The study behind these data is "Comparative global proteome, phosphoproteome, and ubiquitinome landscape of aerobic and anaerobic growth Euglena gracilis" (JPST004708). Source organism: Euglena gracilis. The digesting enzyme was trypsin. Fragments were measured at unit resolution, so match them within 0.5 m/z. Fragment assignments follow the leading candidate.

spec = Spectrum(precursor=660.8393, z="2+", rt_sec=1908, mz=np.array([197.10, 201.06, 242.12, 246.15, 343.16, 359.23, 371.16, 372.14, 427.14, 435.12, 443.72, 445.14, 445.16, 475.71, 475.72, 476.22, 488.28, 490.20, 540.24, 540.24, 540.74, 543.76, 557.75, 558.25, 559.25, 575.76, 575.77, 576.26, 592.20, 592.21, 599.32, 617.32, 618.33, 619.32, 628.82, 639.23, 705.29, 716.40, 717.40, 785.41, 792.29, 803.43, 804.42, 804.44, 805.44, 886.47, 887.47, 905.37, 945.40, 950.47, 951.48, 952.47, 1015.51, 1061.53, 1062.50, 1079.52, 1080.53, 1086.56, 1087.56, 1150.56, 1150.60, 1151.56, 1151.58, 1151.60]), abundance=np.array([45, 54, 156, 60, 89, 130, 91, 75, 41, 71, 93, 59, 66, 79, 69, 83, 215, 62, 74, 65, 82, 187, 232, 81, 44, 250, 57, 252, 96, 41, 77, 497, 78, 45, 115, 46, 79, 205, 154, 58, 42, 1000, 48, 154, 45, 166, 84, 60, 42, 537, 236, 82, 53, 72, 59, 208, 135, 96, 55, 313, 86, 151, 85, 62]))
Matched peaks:
mz,ion
246.15,y2 +VK
359.23,y3 +I
488.28,y4 +E
617.32,y5 +E
716.40,y6 +V
803.43,y7 +S
950.47,y8 +M(+15.99)
476.22,y8^2
1079.52,y9 +E
540.74,y9^2
1150.56,y10 +A
576.26,y10^2
242.12,b3 +GIA
371.16,b4 +E
599.32,y5-18
785.41,y7-18
1061.53,y9-18
945.40,b9-17
343.16,a4
490.20,a5
618.33,y5 13C
804.42,y7 13C
951.48,y8 13C
1080.53,y9 13C
Potential peptides:
- GIAEM(+15.99)SVEEIVK (confidence 99%)
Mods: oxidation on M5
Monoisotopic mass: 1319.6643 Da
Mass error: -0.2 ppm
Share of listed intensity explained: 57%
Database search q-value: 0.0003
Protein: Protoporphyrinogen oxidase (F5BT24)
Position in protein: 315-326
Measured neutral mass: 1319.664 Da